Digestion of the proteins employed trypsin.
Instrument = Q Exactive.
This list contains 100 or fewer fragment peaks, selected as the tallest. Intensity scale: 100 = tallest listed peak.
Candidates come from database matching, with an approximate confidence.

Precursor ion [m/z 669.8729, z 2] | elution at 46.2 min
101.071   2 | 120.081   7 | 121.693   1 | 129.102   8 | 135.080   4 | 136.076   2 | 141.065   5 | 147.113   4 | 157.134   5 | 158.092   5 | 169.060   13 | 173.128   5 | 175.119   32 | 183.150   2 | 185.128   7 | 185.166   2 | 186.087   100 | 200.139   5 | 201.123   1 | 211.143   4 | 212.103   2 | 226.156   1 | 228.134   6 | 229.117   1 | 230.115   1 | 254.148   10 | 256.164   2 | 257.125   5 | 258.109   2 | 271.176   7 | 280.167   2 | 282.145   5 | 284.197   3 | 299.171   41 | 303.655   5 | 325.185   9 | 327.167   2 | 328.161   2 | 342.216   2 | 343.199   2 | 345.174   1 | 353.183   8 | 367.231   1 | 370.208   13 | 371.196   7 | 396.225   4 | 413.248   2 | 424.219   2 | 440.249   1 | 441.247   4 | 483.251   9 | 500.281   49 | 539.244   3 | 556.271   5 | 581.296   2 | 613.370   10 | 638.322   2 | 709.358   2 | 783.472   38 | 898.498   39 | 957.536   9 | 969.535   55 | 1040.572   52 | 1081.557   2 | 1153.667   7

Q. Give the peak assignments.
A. 175.12 -> y1 +R; 500.28 -> y4 +PLD; 613.37 -> y5 +L; 783.47 -> y7 +LG; 898.50 -> y8 +D; 969.54 -> y9 +A; 1040.57 -> y10 +A; 186.09 -> b2 +AN; 299.17 -> b3 +I; 370.21 -> b4 +A; 441.25 -> b5 +A; 556.27 -> b6 +D; 483.25 -> y4-17; 169.06 -> b2-17; 282.15 -> b3-17; 353.18 -> b4-17; 424.22 -> b5-17; 539.24 -> b6-17; 158.09 -> a2; 271.18 -> a3; 342.22 -> a4; 413.25 -> a5; 157.13 -> int(IA-28); 183.15 -> int(LP-28); 185.13 -> int(IA); 200.14 -> int(NI-28); 201.12 -> int(DL-28); 211.14 -> int(LP); 228.13 -> int(NI); 229.12 -> int(DL); 256.16 -> int(IAA); 258.11 -> int(AAD); 284.20 -> int(LGL)

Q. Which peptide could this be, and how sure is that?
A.
1) ANIAADLGLPLDR [99%]

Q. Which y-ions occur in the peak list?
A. y1, y4, y5, y7, y8, y9 and y10.

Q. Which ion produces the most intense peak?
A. The annotation at m/z 186.087 is b2, which stands for the first 2 residues (AN), charge 1+.

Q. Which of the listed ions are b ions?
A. b2, b3, b4, b5 and b6.

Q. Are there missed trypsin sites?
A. None.